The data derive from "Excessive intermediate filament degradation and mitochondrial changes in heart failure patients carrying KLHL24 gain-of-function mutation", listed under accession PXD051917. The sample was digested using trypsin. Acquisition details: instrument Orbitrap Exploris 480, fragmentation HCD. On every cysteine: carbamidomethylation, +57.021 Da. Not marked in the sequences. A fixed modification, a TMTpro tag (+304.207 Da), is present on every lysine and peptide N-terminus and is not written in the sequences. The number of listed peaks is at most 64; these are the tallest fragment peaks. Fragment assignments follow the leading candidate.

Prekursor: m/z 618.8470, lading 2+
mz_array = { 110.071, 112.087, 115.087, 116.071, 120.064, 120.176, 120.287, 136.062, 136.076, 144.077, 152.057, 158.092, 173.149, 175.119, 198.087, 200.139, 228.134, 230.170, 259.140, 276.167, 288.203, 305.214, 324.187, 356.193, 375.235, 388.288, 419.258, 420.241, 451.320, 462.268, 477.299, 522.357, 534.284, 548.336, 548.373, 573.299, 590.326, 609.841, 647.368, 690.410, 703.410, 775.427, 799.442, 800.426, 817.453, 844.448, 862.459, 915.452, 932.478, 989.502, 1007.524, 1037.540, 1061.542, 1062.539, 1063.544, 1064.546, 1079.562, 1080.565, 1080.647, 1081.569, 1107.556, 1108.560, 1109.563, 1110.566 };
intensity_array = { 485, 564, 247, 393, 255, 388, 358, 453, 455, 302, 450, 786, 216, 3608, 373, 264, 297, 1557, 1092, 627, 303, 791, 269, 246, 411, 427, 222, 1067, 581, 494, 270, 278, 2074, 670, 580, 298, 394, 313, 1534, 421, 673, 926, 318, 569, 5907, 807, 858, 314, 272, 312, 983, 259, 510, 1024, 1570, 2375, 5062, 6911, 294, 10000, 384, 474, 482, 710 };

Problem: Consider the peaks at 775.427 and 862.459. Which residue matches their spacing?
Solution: It works out to 87.032, which fits serine (S) (residue mass 87.032).

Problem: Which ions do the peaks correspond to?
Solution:
mz,ion
112.087,R-NH3 immonium
158.092,y(1)-NH3
175.119,y(1)
259.140,y(2)-NH3
276.167,y(2)
305.214,tag ion
356.193,internal-NLQ
375.235,y(3)
420.241,b(1)
462.268,y(4)
534.284,b(2)
573.299,y(5)-NH3
590.326,y(5)
609.841,parent-H2O++
647.368,b(3)
703.410,y(6)
775.427,b(4)
799.442,y(7)-H2O
800.426,y(7)-NH3
817.453,y(7)
844.448,b(5)-H2O
862.459,b(5)

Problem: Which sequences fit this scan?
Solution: DNLQSVTR
Assignment confidence: 0.99

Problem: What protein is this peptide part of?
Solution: Regulator of G-protein signaling 3 (RGS3, P49796), residues 1150 to 1157.